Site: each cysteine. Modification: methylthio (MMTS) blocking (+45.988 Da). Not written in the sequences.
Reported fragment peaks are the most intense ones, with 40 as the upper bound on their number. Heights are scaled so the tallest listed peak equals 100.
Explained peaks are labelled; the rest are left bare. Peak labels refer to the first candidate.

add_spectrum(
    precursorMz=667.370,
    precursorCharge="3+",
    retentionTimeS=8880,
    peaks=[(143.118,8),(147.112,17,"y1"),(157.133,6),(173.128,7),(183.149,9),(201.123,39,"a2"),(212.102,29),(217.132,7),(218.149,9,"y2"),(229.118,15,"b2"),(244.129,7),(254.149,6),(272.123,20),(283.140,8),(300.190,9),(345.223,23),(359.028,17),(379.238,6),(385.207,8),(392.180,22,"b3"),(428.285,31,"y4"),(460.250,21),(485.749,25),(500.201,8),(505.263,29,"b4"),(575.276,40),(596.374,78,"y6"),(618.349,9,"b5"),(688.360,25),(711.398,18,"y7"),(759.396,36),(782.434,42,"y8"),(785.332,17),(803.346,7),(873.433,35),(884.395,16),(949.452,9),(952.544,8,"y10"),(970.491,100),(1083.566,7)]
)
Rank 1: IDYILLETSGIADPAPIAK
ID confidence: 0.99
Bond coverage: 11 of 18; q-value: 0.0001; Organism: Saccharomyces cerevisiae; Measured neutral mass: 1999.088 Da; Order not shown by the fragments: I1-D2, L6-S9, G10-I11, P14-A15, P16-I17

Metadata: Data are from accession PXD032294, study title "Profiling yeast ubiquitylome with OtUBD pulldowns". This sample is of Saccharomyces cerevisiae origin. Recorded for this sample: material: whole cell lysate, affinity pulldown eluate; medium: YPD; time: mid-exponential phase. Proteins were cut into peptides with trypsin. Instrument used: Q Exactive.